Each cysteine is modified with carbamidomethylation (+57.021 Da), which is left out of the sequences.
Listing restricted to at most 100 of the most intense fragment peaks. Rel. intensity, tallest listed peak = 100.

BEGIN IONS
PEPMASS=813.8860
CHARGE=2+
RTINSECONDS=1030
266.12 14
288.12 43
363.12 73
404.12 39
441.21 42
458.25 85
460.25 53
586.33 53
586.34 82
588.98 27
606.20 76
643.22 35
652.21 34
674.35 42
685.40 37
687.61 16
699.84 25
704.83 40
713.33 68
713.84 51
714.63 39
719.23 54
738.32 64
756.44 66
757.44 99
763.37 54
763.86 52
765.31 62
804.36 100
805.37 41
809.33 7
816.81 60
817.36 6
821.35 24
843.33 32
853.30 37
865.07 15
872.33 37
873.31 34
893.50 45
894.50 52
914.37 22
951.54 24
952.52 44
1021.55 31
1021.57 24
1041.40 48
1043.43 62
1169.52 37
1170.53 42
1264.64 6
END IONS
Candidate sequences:
- TTCQDAGHAVKPWR | 99%
PTMs: only the fixed ones
Molecular formula: C69H107N23O21S
Cleavages seen: 8 of 13
Neutral mass: 1625.757 Da
Residues the ladder does not order: T2-C3, Q4-D5, A6-G7, P12-R14
Marked peaks: y3-NH3+ (441.21), y3+ (458.25), y4+ (586.34), b5+ (606.20), y5+ (685.40), y6+ (756.44), y13++ (763.37), precursor-NH3++ (805.37), y7+ (893.50), y9+ (1021.57), b11+ (1169.52), y11+ (1264.64)

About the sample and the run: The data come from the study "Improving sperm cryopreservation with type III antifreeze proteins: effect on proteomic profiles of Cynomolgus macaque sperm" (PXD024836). The protease used was trypsin. Analysis was carried out on timsTOF Pro.